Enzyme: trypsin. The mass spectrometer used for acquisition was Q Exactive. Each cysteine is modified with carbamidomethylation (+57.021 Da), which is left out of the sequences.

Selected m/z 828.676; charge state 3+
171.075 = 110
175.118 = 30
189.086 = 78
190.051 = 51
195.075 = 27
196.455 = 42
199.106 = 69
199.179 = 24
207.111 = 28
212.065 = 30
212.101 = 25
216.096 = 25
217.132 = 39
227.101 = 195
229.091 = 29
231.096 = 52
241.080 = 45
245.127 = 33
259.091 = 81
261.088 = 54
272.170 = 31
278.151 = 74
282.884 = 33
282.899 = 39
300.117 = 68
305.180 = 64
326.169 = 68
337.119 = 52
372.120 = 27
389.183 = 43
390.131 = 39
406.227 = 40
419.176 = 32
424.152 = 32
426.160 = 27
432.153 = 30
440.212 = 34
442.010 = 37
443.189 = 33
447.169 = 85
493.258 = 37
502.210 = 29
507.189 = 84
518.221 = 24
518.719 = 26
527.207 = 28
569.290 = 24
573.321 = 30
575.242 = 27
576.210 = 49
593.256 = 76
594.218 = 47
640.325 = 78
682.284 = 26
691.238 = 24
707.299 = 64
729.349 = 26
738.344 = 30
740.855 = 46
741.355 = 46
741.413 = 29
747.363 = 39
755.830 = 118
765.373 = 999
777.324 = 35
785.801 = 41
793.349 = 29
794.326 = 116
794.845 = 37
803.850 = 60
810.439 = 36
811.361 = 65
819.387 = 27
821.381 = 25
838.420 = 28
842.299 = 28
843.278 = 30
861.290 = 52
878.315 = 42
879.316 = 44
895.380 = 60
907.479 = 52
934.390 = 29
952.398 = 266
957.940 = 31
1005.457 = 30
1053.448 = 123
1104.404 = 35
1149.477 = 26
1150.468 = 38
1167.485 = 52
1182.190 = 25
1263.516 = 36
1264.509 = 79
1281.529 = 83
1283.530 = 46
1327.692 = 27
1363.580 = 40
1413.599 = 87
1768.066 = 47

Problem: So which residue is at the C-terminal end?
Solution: Lysine (K).

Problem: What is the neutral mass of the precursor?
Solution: 2483.006 Da, from (m/z − 1.00728) × 3.

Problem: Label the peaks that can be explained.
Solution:
278.15: y2 +MK
593.26: y5 +GEE
707.30: y6 +N
794.33: y7 +S
895.38: y8 +T
952.40: y9 +G
1053.45: y10 +T
1167.49: y11 +N
1281.53: y12 +N
803.85: y15^2 +PEV
189.09: b2 +ST
447.17: b4 +EE
878.32: b8
1104.40: b10 +PE
389.18: y3-H2O
518.22: y4-H2O
575.24: y5-H2O
934.39: y9-H2O
1149.48: y11-H2O
1150.47: y11-NH3
1263.52: y12-H2O
1264.51: y12-NH3
1363.58: y13-NH3
682.28: y13-NH3^2
794.85: y15-H2O^2
171.08: b2-H2O
300.12: b3-H2O
861.29: b8-NH3
419.18: a4
326.17: int PEV
372.12: int EEM-H2O
390.13: int EEM
432.15: int MEGN
440.21: int NPEV
879.32: b8+i

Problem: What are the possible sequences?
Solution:
1) STEEMEGNPEVNNTGTSNGEEMK (firm)

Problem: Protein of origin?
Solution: Mono-ADP ribosylhydrolase 2 (macrod2, A0A671YPJ0), residues 378 to 400.